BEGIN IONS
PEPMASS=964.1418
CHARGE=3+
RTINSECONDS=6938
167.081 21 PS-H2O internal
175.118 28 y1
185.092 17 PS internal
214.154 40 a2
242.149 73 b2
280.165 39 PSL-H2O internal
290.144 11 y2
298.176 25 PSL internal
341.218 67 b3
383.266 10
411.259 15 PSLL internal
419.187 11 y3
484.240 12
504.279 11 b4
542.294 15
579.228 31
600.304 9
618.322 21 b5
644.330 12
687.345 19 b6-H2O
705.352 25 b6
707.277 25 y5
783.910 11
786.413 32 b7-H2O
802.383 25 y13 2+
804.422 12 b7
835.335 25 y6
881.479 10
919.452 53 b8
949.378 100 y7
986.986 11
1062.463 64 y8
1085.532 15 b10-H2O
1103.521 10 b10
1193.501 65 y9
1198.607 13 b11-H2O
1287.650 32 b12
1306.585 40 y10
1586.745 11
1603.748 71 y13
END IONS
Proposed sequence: [+57.0215]-LAVYNSVDPSLAPSLLMLNQQC[+57.0215]EDR
Match probability: 70%
Observed mass: 2889.404 Da

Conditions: Species sampled: Arabidopsis thaliana. Proteolytic enzyme: trypsin.